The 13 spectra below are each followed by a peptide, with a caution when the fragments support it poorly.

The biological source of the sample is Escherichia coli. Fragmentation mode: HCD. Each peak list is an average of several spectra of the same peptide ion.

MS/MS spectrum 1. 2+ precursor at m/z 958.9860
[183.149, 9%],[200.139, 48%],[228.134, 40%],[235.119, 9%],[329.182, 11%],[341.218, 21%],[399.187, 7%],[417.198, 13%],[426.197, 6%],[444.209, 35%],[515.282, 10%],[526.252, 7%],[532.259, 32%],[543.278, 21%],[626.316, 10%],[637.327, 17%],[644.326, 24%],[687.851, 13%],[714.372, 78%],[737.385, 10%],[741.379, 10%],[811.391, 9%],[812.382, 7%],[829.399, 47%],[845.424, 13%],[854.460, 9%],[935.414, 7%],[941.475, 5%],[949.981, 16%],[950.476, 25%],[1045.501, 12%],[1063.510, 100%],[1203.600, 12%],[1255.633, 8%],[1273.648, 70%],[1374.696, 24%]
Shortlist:
- NITDVTPIPHN(deam)GC(cam)RPPK 0.99
Monoisotopic mass: 1915.9574 Da
Bond coverage: 10 of 16
Taxon: Escherichia coli
Annotation: 200.139 is a2 | 228.134 is b2 | 235.119 is internal PH | 329.182 is b3 | 341.218 is y3 | 417.198 is internal TDVT | 426.197 is b4-H2O | 444.209 is b4 | 515.282 is a5 | 526.252 is b5-NH3 | 532.259 is y9 2+ | 543.278 is b5 | 626.316 is b6-H2O | 637.327 is y11 2+ | 644.326 is b6 | 687.851 is y12 2+ | 714.372 is y6 | 737.385 is y13 2+ | 741.379 is b7 | 829.399 is y7 | 845.424 is y15 2+ | 854.460 is b8 | 949.981 is precursor-H2O 2+ | 950.476 is precursor-NH3 2+ | 1063.510 is y9 | 1203.600 is b11 | 1273.648 is y11 | 1374.696 is y12

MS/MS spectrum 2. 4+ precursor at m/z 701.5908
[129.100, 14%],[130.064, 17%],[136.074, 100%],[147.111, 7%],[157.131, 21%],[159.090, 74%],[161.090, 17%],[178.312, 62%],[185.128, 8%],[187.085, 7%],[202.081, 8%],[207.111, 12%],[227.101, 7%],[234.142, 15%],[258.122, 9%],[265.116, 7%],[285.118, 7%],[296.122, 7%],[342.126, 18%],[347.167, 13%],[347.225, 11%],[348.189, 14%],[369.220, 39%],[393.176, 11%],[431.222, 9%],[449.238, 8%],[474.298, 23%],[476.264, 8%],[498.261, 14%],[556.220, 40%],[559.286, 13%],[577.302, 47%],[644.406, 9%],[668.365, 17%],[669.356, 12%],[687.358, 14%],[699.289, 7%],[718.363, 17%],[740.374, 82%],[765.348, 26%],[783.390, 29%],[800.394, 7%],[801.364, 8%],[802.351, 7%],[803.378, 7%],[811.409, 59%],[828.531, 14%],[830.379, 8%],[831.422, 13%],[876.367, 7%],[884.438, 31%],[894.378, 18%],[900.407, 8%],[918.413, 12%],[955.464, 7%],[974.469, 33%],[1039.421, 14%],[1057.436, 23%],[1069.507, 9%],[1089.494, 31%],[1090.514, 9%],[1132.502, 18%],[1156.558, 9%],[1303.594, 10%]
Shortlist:
- NSTLSALMPSETSSQISNATN(deam)GIEPPR 0.90
Monoisotopic mass: 2802.3342 Da
Bond coverage: 10 of 26
Taxon: Escherichia coli
Annotation: 202.081 is b2 | 285.118 is b3-H2O | 369.220 is y3 | 498.261 is y4 | 668.365 is y6 | 669.356 is b7-H2O | 687.358 is b7 | 783.390 is y7 | 800.394 is b8-H2O | 801.364 is b8-NH3 | 884.438 is y8 | 955.464 is y9 | 1069.507 is y10 | 1156.558 is y11

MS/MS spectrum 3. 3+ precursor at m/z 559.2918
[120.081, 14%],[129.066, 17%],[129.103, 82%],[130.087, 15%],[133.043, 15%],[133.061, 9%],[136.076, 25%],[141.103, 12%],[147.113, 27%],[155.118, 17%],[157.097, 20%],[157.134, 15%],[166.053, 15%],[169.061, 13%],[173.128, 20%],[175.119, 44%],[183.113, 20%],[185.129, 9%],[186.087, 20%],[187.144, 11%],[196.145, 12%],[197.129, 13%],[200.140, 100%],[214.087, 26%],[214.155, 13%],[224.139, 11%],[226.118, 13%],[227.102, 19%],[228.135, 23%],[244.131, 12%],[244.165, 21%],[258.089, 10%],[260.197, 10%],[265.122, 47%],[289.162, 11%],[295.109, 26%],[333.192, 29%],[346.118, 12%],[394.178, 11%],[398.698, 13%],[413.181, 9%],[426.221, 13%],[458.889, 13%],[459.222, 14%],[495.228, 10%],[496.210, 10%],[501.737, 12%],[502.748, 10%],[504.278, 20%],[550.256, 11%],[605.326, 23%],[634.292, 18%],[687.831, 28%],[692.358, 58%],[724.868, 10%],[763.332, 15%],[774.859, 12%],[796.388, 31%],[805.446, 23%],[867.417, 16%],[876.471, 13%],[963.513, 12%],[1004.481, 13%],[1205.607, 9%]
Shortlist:
- NIN(deam)KNQSALSTSIER 0.75
- NINKN(deam)QSALSTSIER 0.25
Positional isomers that this scan does not fully resolve.
Annotation under the best match: 175.119 is y1 | 200.140 is a2 | 228.135 is b2 | 244.131 is y4-NH3 2+ | 504.278 is y4 | 605.326 is y5 | 692.358 is y6 | 724.868 is y13 2+ | 805.446 is y7 | 963.513 is y9 | 1205.607 is y11

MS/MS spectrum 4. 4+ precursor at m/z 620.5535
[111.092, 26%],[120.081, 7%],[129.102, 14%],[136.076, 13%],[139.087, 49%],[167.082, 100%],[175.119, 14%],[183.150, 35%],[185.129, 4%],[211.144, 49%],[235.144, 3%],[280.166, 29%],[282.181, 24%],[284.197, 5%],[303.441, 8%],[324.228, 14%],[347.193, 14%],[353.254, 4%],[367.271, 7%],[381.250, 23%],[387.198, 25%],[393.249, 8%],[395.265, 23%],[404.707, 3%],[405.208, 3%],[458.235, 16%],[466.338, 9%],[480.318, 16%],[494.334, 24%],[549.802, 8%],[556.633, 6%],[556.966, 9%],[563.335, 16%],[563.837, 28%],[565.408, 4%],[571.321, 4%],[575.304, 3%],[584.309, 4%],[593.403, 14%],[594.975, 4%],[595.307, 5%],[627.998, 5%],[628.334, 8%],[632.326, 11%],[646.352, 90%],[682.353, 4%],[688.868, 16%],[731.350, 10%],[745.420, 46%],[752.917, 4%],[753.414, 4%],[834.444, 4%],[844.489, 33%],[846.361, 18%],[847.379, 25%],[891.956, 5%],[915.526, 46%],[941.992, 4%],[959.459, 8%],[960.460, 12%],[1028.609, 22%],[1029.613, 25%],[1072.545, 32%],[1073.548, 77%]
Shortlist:
- N(deam)MSTYVDYKINLLDDNRFTR 0.99
Monoisotopic mass: 2478.1849 Da
Bond coverage: 12 of 19
Annotation: 120.081 is imm. F | 136.076 is imm. Y | 175.119 is y1 | 347.193 is y5 2+ | 404.707 is y6 2+ | 405.208 is y6 2+ isotope | 556.633 is y13 3+ | 556.966 is y13 3+ isotope | 575.304 is y9 2+ | 594.975 is y14 3+ | 595.307 is y14 3+ isotope | 627.998 is y15 3+ | 628.334 is y15 3+ isotope | 632.326 is y10 2+ | 682.353 is y16 3+ | 688.868 is y11 2+ | 752.917 is y12 2+ | 753.414 is y12 2+ isotope | 834.444 is y13 2+ | 891.956 is y14 2+ | 1073.548 is y17 2+

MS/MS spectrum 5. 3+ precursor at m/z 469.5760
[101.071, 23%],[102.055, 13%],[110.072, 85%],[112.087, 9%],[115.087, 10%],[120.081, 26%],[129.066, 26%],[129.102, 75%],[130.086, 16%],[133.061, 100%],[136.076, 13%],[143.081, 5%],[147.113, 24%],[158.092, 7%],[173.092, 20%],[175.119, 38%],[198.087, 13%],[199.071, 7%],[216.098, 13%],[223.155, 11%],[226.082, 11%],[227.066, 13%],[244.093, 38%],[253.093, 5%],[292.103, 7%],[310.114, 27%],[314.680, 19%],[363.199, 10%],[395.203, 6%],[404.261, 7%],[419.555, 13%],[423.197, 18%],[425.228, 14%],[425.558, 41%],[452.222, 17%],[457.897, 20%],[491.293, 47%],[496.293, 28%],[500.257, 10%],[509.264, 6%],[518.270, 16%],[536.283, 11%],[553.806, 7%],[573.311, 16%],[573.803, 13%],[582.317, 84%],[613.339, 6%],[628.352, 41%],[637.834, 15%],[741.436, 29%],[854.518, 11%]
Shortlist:
- N(deam)QGDHLLHSTRK 0.99
Monoisotopic mass: 1405.7062 Da
Bond coverage: 9 of 11
Taxon: Escherichia coli
Annotation: 101.071 is imm. Q | 110.072 is imm. H | 112.087 is imm. R-NH3 | 129.102 is y1-H2O | 130.086 is y1-NH3 | 147.113 is y1 | 216.098 is a2 | 226.082 is b2-H2O | 227.066 is b2-NH3 | 244.093 is b2 | 253.093 is internal DH | 310.114 is internal GDH | 314.680 is y5 2+ | 404.261 is y3 | 423.197 is internal GDHL | 491.293 is y4 | 496.293 is y8 2+ | 553.806 is y9 2+ | 573.311 is y10-H2O 2+ | 573.803 is y10-NH3 2+ | 582.317 is y10 2+ | 628.352 is y5 | 637.834 is y11-NH3 2+ | 741.436 is y6 | 854.518 is y7

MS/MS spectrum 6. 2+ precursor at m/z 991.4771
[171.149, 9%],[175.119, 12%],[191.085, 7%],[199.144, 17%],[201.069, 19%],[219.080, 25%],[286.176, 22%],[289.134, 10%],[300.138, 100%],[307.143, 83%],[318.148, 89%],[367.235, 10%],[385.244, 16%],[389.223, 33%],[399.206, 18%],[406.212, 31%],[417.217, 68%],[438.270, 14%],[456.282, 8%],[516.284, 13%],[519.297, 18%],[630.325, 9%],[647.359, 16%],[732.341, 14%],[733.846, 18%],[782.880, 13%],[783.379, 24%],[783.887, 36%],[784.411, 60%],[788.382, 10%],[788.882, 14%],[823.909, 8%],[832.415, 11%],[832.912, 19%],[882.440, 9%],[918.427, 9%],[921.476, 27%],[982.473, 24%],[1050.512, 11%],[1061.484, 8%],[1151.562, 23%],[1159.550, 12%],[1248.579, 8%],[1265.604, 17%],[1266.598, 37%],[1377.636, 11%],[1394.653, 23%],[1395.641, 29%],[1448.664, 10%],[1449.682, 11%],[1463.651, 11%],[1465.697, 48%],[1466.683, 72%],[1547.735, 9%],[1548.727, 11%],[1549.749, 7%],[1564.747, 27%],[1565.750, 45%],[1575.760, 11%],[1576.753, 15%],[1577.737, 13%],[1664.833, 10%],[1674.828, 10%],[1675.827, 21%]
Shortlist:
- MSVVVAEN(deam)TEHHQLVC(cam)K 0.99
Monoisotopic mass: 1980.9397 Da
Bond coverage: 15 of 16
Taxon: Escherichia coli
Annotation: 171.149 is internal VV-CO | 191.085 is a2 | 199.144 is internal VV | 201.069 is b2-H2O | 219.080 is b2 | 286.176 is internal SVV | 289.134 is y2-H2O | 300.138 is b3-H2O | 307.143 is y2 | 318.148 is b3 | 385.244 is internal SVVV | 389.223 is a4 | 399.206 is b4-H2O | 406.212 is y3 | 417.217 is b4 | 516.284 is b5 | 519.297 is y4 | 630.325 is y5-NH3 | 647.359 is y5 | 732.341 is b13 2+ | 733.846 is y12 2+ | 783.379 is y13 2+ | 783.887 is y13 2+ isotope | 784.411 is y6 | 788.882 is b14 2+ | 823.909 is y14-H2O 2+ | 832.912 is y14 2+ | 882.440 is y15 2+ | 918.427 is b16 2+ | 921.476 is y7 | 982.473 is precursor-H2O 2+ | 1050.512 is y8 | 1061.484 is b10 | 1151.562 is y9 | 1248.579 is y10-H2O | 1266.598 is y10 | 1377.636 is y11-H2O | 1395.641 is y11 | 1448.664 is y12-H2O | 1449.682 is y12-NH3 | 1463.651 is b13 | 1466.683 is y12 | 1547.735 is y13-H2O | 1548.727 is y13-NH3 | 1549.749 is y13-NH3 isotope | 1565.750 is y13 | 1576.753 is b14 | 1577.737 is b14 isotope | 1664.833 is y14 | 1675.827 is b15

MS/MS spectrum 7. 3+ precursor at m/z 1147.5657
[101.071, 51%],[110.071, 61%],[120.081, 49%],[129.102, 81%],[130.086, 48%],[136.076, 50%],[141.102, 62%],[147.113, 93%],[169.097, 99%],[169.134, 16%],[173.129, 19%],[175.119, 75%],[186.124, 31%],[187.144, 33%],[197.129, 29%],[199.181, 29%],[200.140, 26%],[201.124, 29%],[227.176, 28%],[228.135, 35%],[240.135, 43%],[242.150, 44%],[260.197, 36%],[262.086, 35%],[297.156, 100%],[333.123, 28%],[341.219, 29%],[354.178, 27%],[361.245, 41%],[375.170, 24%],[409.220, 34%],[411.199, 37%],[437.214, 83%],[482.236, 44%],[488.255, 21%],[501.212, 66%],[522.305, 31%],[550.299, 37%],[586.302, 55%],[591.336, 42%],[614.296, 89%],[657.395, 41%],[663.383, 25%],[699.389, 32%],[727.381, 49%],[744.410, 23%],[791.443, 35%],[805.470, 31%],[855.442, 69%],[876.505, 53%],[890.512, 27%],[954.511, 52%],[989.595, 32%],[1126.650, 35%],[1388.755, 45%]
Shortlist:
- PAAGGM(ox)LLQVMPAQNAQQDDFDHLATLTETIK 0.99
Monoisotopic mass: 3439.6752 Da
Bond coverage: 18 of 31
Taxon: Escherichia coli
Annotation: 101.071 is imm. Q | 110.071 is imm. H | 120.081 is imm. F | 129.102 is y1-H2O | 130.086 is y1-NH3 | 141.102 is a2 | 147.113 is y1 | 169.097 is b2 | 199.181 is internal LL-CO | 200.140 is internal QV-CO | 227.176 is internal LL | 228.135 is internal QV | 240.135 is b3 | 242.150 is internal LQ | 260.197 is y2 | 262.086 is internal GGM(ox) | 297.156 is b4 | 333.123 is internal AGGM(ox) | 341.219 is internal LQV | 354.178 is b5 | 361.245 is y3 | 375.170 is internal GGM(ox)L | 411.199 is internal PAQN | 437.214 is b6-CH4SO | 482.236 is internal PAQNA | 501.212 is b6 | 550.299 is b7-CH4SO | 586.302 is a7 | 591.336 is y5 | 614.296 is b7 | 663.383 is b8-CH4SO | 699.389 is a8 | 727.381 is b8 | 791.443 is b9-CH4SO | 805.470 is y7 | 855.442 is b9 | 876.505 is y8 | 890.512 is b10-CH4SO | 954.511 is b10 | 989.595 is y9 | 1126.650 is y10 | 1388.755 is y12

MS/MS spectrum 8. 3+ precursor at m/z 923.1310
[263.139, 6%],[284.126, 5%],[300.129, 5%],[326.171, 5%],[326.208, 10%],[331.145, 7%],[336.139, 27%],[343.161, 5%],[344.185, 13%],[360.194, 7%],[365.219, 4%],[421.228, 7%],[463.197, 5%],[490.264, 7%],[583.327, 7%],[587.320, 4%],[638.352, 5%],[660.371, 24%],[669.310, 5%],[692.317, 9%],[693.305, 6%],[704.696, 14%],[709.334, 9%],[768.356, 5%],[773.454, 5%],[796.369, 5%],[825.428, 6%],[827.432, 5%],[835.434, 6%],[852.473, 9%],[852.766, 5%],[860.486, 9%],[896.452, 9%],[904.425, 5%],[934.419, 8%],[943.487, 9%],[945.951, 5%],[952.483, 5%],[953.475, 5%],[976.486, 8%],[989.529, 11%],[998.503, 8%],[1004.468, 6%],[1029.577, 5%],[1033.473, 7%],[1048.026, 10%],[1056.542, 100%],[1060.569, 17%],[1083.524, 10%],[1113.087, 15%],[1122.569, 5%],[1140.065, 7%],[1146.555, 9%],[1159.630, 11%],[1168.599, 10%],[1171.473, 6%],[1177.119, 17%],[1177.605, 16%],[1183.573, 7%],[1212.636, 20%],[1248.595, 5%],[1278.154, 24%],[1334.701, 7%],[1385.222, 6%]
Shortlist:
- NGQYFVSPDN(deam)GTLTLVAESLGIESVR 0.90
Monoisotopic mass: 2766.3712 Da
Bond coverage: 11 of 25
Annotation: 300.129 is b3 | 463.197 is b4 | 490.264 is y4 | 660.371 is y6 | 709.334 is b6 | 773.454 is y7 | 796.369 is b7 | 860.486 is y8 | 989.529 is y9 | 1060.569 is y10 | 1159.630 is y11

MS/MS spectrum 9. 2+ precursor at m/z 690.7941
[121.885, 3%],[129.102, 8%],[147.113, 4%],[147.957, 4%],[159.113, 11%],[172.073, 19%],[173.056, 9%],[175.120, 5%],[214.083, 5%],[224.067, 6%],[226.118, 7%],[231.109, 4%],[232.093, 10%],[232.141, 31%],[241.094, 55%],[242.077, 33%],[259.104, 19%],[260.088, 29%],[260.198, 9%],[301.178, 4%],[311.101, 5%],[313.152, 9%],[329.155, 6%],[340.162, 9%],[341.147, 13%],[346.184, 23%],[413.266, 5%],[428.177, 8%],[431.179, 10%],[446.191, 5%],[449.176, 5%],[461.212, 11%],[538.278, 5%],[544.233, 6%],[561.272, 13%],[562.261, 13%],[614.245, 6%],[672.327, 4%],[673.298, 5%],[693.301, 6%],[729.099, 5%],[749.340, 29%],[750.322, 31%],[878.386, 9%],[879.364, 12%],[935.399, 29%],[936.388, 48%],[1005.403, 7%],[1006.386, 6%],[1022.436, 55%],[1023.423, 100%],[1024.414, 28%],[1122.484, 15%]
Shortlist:
- NGSVSGEGMTN(deam)NGR 0.80
- NGSVSGEGMTNN(deam)GR 0.15
Positional isomers that this scan does not fully resolve.
Annotation under the best match: 172.073 is b2 | 175.120 is y1 | 231.109 is a3 | 232.141 is y2 | 241.094 is b3-H2O | 242.077 is b3-NH3 | 259.104 is b3 | 329.155 is y3-NH3 | 340.162 is b4-H2O | 341.147 is b4-NH3 | 346.184 is y3 | 428.177 is b5-NH3 | 431.179 is y8-H2O 2+ | 461.212 is y4 | 562.261 is y5 | 614.245 is b7-NH3 | 693.301 is y6 | 750.322 is y7 | 879.364 is y8 | 936.388 is y9 | 1005.403 is y10-H2O | 1006.386 is y10-NH3 | 1023.423 is y10 | 1024.414 is y10 isotope | 1122.484 is y11

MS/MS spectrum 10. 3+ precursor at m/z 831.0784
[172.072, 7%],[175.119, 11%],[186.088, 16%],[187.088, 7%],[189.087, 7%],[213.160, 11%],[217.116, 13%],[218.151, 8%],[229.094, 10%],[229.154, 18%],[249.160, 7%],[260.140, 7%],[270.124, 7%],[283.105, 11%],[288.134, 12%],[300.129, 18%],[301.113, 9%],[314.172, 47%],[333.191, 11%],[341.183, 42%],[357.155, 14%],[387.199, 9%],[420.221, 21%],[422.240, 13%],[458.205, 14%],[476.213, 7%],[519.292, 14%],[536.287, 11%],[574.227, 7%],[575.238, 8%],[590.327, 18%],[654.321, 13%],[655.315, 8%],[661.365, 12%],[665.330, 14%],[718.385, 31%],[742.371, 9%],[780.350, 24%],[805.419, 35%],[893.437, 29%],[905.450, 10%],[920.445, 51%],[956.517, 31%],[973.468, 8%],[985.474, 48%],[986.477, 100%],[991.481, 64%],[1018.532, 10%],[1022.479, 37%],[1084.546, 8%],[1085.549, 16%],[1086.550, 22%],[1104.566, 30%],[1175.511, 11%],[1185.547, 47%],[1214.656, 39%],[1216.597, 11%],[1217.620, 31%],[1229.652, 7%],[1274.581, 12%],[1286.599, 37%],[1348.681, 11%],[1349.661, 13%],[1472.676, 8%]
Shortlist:
- NGGAATTVSMGNGGVLLADSGAAVSGTR 0.99
Monoisotopic mass: 2490.2133 Da
Bond coverage: 16 of 27
Annotation: 172.072 is b2 | 175.119 is y1 | 186.088 is internal GGA | 229.094 is b3 | 283.105 is b4-NH3 | 300.129 is b4 | 333.191 is y3 | 420.221 is y4 | 519.292 is y5 | 590.327 is y6 | 654.321 is b8-H2O | 655.315 is b8-H2O isotope | 661.365 is y7 | 718.385 is y8 | 805.419 is y9 | 920.445 is y10 | 973.468 is y11-H2O | 991.481 is y11 | 1086.550 is y12-H2O | 1104.566 is y12 | 1175.511 is b14 | 1274.581 is b15

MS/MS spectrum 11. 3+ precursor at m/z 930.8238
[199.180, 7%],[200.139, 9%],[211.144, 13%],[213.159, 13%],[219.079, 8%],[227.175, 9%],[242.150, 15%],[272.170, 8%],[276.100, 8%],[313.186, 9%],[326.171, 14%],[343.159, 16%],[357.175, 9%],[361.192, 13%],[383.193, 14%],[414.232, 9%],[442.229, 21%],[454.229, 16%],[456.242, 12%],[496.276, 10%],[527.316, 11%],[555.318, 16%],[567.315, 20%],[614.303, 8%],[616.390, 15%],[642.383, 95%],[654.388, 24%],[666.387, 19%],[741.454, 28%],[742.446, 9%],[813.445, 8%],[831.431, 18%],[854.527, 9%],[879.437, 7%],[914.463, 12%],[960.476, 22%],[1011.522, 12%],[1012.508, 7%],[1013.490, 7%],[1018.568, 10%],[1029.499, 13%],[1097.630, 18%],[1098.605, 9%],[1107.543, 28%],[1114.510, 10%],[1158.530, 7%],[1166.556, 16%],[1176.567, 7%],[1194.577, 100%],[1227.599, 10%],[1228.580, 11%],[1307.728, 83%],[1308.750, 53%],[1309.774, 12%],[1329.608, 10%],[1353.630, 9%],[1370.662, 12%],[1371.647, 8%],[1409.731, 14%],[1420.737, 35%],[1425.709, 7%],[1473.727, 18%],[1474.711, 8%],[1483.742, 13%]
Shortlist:
- NLGFSHLEIIN(deam)DFTAVSMAIPMLKK 0.35
- N(deam)LGFSHLEIINDFTAVSMAIPMLKK 0.25
Positional isomers that this scan does not fully resolve.
Annotation under the best match: 200.139 is a2 | 616.390 is y5 | 1011.522 is b9 | 1018.568 is y9 | 1107.543 is b10-NH3 | 1483.742 is b13-H2O

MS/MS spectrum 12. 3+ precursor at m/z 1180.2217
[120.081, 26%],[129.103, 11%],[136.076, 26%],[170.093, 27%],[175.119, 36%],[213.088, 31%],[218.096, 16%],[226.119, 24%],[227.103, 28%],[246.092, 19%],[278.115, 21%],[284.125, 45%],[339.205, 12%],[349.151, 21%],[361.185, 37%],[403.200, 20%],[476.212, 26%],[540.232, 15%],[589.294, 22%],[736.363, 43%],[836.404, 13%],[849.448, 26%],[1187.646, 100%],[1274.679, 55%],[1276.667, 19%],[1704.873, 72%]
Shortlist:
- NMPESPEIFEQAM(ox)SNLPDAFSPQLLFLDADR 0.75
- NM(ox)PESPEIFEQAMSNLPDAFSPQLLFLDADR 0.10
Positional isomers that this scan does not fully resolve.
Taxon: Escherichia coli
Annotation under the best match: 120.081 is imm. F | 175.119 is y1 | 213.088 is internal PD | 218.096 is a2 | 226.119 is internal PQ | 227.103 is internal PE | 246.092 is b2 | 284.125 is internal PDA | 339.205 is internal PQL | 361.185 is y3 | 403.200 is internal AFSP | 476.212 is y4 | 540.232 is internal PESPE | 589.294 is y5 | 736.363 is y6 | 849.448 is y7 | 1187.646 is y10 | 1274.679 is y11 | 1704.873 is y15

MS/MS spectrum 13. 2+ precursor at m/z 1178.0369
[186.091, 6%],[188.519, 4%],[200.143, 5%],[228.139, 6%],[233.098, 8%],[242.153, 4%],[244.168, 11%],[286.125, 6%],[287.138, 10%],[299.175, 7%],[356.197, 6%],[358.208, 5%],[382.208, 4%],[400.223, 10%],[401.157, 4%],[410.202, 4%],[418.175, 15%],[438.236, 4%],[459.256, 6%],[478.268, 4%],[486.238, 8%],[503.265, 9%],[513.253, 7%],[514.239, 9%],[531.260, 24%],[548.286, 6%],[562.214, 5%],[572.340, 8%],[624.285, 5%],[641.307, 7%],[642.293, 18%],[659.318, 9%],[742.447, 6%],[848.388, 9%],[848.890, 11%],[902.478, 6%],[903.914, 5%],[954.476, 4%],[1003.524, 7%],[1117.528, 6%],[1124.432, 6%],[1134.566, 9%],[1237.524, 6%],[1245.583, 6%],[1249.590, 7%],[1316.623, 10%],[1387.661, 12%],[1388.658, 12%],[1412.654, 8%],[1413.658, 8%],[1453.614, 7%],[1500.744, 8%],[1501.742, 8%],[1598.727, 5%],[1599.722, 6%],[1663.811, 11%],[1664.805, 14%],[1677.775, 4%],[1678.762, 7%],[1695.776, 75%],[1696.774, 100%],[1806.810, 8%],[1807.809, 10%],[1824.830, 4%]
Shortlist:
- MTANLQ(deam)PGEYDMTC(cam)GLLTNPK 0.98
Monoisotopic mass: 2354.0593 Da
Bond coverage: 15 of 20
Taxon: Escherichia coli
Annotation: 186.091 is internal AN | 200.143 is internal NL-CO | 228.139 is internal NL | 233.098 is b2 | 244.168 is y2 | 286.125 is b3-H2O | 287.138 is internal TAN | 299.175 is internal ANL | 358.208 is y3 | 400.223 is internal TANL | 418.175 is b4 | 459.256 is y4 | 503.265 is a5 | 513.253 is b5-H2O | 514.239 is b5-NH3 | 531.260 is b5 | 562.214 is internal PGEYD | 572.340 is y5 | 642.293 is b6-H2O | 742.447 is y7 | 848.388 is y15 2+ | 848.890 is y15 2+ isotope | 902.478 is y8 | 903.914 is y16-H2O 2+ | 1003.524 is y9 | 1117.528 is y10-NH3 | 1134.566 is y10 | 1249.590 is y11 | 1412.654 is y12 | 1413.658 is y12 isotope | 1453.614 is b13 | 1598.727 is y14 | 1599.722 is y14 isotope | 1677.775 is y15-H2O | 1678.762 is y15-NH3 | 1695.776 is y15 | 1696.774 is y15 isotope | 1806.810 is y16-H2O | 1807.809 is y16-H2O isotope | 1824.830 is y16